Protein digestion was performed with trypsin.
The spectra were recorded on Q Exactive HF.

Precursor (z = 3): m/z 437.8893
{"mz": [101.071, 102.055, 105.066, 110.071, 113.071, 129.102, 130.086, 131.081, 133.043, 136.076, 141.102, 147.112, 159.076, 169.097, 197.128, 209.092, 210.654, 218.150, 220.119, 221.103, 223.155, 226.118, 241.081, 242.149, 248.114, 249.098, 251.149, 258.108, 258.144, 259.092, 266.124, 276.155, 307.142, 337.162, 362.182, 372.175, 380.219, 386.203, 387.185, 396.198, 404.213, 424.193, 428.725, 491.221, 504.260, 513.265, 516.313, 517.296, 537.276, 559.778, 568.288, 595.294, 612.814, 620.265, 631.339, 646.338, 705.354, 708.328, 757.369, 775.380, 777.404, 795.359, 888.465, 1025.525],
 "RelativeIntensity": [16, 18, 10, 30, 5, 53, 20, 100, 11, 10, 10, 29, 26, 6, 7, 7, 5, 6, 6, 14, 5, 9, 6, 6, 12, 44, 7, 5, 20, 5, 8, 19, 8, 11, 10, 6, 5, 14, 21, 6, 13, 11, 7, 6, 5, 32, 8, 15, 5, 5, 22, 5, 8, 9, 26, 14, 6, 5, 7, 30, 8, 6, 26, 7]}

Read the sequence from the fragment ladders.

The precursor's neutral mass is 1310.646 Da, given m/z 437.8893 and charge 3+.

y ions in order from the C-terminus, measured from water plus a proton (19.018):
y1 147.112: +128.094 = K
y2 276.155: +129.043 = E
y3 404.213: +128.058 = Q
y4 517.296: +113.083 = L/I
y5 646.338: +129.042 = E
y6 775.380: +129.042 = E
y7 888.465: +113.085 = L/I
y8 1025.525: +137.060 = H
From the final y ion to the whole peptide (MH+): 286.13 = a gap that this step does not resolve

b series, reading in from the N-terminus, initial value a proton (1.007):
b2 159.076: +158.069 = perhaps A + S, or G + T (order unknown)
b4 424.193: +265.117 = perhaps H + Q (order unknown)
b5 537.276: +113.083 = L/I
b7 795.359: +258.083 = possibly E + E

Given the precursor mass, the b ion at 159.076 and the y ion at 1025.525 break bonds that are 128.06 apart: Q

Partial sequence: [158.069]QHLEELQEK. Each L may be isoleucine.

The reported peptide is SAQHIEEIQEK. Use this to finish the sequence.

Gap 158.069 -> SA (158.069)
Its calculated mass is 1310.647 Da, and the precursor gives 1310.646.

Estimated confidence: 99%
Fragment matches: 101.07 (imm. Q); 102.06 (imm. E); 110.07 (imm. H); 129.10 (y(1)-H2O); 130.09 (y(1)-NH3); 131.08 (a(2)); 147.11 (y(1)); 159.08 (b(2)); 223.16 (internal HI-CO); 241.08 (internal EE-H2O); 242.15 (internal IQ); 251.15 (internal HI); 258.11 (internal QE); 258.14 (y(2)-H2O); 259.09 (internal EE); 266.12 (internal QH); 276.16 (y(2)); 337.16 (internal AQH); 372.18 (internal IEE); 386.20 (y(3)-H2O); 387.19 (y(3)-NH3); 396.20 (a(4)); 404.21 (y(3)); 424.19 (b(4)); 504.26 (y(8)-H2O++); 513.27 (y(8)++); 517.30 (y(4)); 537.28 (b(5)); 568.29 (y(9)-H2O++); 612.81 (y(10)++); 646.34 (y(5)); 757.37 (y(6)-H2O); 775.38 (y(6)); 795.36 (b(7)); 888.47 (y(7)); 1025.53 (y(8))